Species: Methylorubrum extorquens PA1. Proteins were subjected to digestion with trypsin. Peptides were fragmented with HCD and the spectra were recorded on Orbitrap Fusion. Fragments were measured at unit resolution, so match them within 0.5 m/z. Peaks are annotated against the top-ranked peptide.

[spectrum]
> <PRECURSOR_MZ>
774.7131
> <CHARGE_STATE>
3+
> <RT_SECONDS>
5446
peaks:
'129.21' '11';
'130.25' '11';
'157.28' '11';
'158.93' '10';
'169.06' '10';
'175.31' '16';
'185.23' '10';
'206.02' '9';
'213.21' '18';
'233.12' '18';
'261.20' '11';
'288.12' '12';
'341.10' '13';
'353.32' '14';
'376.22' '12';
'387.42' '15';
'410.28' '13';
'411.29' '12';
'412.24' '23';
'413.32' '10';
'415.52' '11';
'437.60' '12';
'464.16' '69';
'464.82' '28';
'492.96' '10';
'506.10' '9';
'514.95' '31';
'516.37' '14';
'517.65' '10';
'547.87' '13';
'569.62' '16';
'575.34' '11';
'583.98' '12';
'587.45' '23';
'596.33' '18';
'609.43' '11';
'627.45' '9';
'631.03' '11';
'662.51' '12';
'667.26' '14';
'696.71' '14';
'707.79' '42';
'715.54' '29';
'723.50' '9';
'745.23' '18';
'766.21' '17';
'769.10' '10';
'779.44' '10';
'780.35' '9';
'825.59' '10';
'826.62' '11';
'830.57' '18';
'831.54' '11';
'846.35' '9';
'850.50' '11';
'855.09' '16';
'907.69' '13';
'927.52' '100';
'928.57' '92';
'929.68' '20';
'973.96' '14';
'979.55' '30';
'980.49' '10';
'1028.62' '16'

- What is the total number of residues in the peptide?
  Peptide length = 21 residues.

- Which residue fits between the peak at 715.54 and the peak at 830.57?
  The spacing comes out at 115.03. That corresponds to aspartate (D), residue mass 115.03.

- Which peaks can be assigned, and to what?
  a2 or y1-H2O at 157.28, y1 at 175.31, b2 at 185.23, y3 at 387.42, y8++ at 464.16, y9++ at 514.95, y4 at 516.37, y5 at 587.45, b6 at 596.33, y6 at 715.54, p-H2O+++ at 769.10, y7 at 830.57, y7 isotope at 831.54, y8 at 927.52, y9 at 1028.62

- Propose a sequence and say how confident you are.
  IAPGWAYGFAEMTPDQAEVIR
Confidence: secure, 99%

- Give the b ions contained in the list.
  b2 and b6.